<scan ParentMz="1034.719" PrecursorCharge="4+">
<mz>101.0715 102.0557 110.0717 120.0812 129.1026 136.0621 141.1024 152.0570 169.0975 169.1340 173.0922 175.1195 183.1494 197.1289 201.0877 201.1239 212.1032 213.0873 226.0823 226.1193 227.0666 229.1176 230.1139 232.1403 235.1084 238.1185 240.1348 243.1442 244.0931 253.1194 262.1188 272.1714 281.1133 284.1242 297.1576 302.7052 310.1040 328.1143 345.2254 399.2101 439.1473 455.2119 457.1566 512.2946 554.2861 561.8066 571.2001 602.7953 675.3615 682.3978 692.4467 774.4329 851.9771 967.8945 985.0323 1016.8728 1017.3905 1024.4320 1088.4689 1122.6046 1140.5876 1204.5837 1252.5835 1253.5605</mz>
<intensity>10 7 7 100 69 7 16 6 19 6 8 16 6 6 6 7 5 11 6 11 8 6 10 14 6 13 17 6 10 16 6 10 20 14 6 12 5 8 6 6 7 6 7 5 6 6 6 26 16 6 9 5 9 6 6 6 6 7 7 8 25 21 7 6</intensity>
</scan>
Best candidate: no peptide assigned

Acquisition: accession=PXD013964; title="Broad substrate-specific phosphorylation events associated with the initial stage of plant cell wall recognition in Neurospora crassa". Origin (species): Neurospora crassa. Sample details: strain: FGSC 2489; genotype: wild type; medium: Vogel's salts, pre-grown on 2% sucrose; treatment: D-glucose; dose: 2 mM; time: 2 minute; extract: IMAC phosphopeptide enrichment. MS/MS acquired on Q Exactive.